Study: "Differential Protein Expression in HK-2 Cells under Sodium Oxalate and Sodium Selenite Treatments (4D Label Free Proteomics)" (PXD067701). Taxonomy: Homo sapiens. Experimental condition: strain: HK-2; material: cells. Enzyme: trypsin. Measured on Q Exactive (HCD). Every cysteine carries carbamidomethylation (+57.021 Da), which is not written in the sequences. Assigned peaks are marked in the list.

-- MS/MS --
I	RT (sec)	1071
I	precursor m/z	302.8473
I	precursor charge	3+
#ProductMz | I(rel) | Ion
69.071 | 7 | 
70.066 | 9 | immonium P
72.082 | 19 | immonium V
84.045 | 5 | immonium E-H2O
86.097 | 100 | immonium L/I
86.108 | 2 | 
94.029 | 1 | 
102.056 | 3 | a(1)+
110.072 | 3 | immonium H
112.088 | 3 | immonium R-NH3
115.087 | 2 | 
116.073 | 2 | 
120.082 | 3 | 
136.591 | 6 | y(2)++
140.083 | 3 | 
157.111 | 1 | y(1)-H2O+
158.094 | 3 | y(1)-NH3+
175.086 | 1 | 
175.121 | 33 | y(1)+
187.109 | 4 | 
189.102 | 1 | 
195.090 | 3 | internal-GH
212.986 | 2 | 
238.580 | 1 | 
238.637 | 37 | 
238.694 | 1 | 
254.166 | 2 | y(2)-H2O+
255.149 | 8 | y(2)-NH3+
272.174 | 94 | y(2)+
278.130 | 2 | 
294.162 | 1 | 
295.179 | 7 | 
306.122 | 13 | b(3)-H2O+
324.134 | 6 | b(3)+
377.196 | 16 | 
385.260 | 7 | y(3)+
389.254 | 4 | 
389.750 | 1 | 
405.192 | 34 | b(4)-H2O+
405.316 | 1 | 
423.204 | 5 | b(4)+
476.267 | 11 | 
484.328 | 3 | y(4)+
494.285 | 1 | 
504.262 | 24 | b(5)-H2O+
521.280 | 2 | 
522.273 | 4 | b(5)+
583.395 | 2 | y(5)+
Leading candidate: EGHVVIPR
ID confidence: high, 99%
PTMs: none
Formula: C40H67N13O11
Mass error: +13.0 ppm
Bonds covered: 5 of 7
Protein match: CD44 antigen (CD44, P16070)
Observed mass: 905.520 Da
Residues the ladder does not order: E1-H3